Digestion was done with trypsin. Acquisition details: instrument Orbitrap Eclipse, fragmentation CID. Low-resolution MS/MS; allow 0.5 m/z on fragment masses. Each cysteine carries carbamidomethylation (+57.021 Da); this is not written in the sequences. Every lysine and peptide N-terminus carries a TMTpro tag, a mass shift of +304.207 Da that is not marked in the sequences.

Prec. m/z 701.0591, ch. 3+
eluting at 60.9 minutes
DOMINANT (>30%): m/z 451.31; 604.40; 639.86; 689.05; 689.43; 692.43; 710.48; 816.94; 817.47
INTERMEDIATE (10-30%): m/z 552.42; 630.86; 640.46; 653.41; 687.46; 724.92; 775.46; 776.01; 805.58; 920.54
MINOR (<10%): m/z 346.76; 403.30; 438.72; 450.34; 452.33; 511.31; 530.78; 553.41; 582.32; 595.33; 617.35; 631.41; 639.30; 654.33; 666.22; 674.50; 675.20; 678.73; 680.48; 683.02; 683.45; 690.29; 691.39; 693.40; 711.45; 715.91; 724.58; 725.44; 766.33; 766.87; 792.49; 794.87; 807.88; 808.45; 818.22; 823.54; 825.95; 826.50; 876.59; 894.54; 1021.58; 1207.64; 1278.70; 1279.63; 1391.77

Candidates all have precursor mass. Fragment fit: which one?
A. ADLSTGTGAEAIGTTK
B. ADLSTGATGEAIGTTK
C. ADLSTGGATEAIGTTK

Option: B; peptide: ADLSTGATGEAIGTTK. Looking at matched b and y ions, we get 13 for A, 15 for B and 13 for C.

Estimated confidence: high
Labelled peaks: {"y1": 451.31, "y1 M+1": 452.33, "b8 2+": 511.31, "b9-H2O 2+": 530.78, "y2": 552.42, "y2 M+1": 553.41, "b10-H2O 2+": 595.33, "b3 or b10 2+": 604.40, "b11-H2O 2+": 630.86, "b11 2+": 639.86, "y3": 653.41, "y3 M+1": 654.33, "b12-H2O 2+": 687.46, "b4": 691.39, "y4-H2O": 692.43, "y4": 710.48, "y4 M+1": 711.45, "b13-H2O 2+": 715.91, "b13 2+": 724.92, "b14 2+": 775.46, "b5": 792.49, "y5-H2O": 805.58, "b15-H2O 2+": 816.94, "y5": 823.54, "b15 2+": 825.95, "y6-H2O": 876.59, "y6": 894.54, "b7": 920.54, "b8": 1021.58, "b10": 1207.64, "b11": 1278.70, "b11 M+1": 1279.63, "b12": 1391.77}